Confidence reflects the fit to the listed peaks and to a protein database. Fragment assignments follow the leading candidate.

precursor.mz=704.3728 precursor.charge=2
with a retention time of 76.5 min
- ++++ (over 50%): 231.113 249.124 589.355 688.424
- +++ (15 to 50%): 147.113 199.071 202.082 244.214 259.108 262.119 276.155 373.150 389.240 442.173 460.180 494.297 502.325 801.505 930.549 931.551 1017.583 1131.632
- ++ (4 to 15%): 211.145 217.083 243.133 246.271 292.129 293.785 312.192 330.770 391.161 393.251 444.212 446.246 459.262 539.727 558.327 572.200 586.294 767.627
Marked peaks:
ion	m/z
y1 +K	147.113
y2 +E	276.155
y3 +L	389.240
y4 +I	502.325
y5 +S	589.355
y6 +V	688.424
y7 +I	801.505
y8 +E	930.549
y9 +S	1017.583
y10 +N	1131.632
b3 +EFN	391.161
b2-H2O	259.108
b3-H2O	373.150
b4-H2O	460.180
a2	249.124
SE-H2O internal	199.071
NS internal	202.082
SE internal	217.083
EI internal	243.133
FN internal	262.119
NSEI internal	444.212
y8 M+1	931.551
Candidate: EFNSEIVSILEK
Probability correct: 0.99
Chemical formula: C63H102N14O22; Monoisotopic mass: 1406.7293 Da; Intensity explained: 70%; Bonds covered: 10 of 11; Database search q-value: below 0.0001; Order not shown by the fragments: E1-F2

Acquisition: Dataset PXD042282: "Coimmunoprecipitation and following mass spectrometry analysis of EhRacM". Species: Entamoeba histolytica HM-1:IMSS. The peptides come from proteins digested with trypsin. Spectra from Orbitrap Fusion Lumos.